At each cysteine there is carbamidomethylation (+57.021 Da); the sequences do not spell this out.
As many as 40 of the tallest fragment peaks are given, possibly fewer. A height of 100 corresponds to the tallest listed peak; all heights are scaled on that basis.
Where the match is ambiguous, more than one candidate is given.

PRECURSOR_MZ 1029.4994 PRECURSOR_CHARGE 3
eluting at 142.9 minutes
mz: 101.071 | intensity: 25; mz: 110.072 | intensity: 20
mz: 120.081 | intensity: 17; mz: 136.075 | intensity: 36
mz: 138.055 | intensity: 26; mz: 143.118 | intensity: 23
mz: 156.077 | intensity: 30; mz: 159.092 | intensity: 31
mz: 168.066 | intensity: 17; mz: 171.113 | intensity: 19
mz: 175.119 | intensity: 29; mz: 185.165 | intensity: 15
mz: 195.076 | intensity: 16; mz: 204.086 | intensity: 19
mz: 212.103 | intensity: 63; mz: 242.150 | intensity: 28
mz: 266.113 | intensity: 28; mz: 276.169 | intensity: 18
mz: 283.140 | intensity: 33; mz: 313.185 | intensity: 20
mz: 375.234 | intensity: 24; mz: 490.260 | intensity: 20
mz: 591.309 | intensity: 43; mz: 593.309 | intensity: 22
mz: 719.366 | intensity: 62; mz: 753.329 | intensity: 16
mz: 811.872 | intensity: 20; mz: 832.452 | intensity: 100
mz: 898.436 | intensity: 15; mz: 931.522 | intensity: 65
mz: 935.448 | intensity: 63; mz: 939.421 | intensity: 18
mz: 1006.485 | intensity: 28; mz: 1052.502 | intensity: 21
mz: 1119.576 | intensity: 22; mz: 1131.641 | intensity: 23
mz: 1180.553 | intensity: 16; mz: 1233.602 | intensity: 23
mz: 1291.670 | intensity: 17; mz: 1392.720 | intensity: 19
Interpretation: NPAPGGVCWLQQGQEATCSLVLQTDVTR at M+1
P(correct): 0.90
Matched intensity: 64%
Bonds covered: 18 of 27
Order not fixed by the main ion series: N1-P2, P4-V7, Q12-A16, S19-L20
Annotation: immonium Q at 101.071 | immonium W at 159.092 | y1 at 175.119 | b2-NH3 at 195.076 | b2 at 212.103 | LQ internal at 242.150 | b3-NH3 at 266.113 | y2 at 276.169 | b3 at 283.140 | y3 at 375.234 | y4 at 490.260 | y5 at 591.309 | b7 at 593.309 | y6 at 719.366 | b8 at 753.329 | y7 at 832.452 | y8 at 931.522 | b9 at 939.421 | b10 at 1052.502 | y10 at 1131.641 | b11 at 1180.553 | y11 at 1291.670 | y12 at 1392.720

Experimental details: Taxon: Homo sapiens. Spectra were acquired by HCD fragmentation.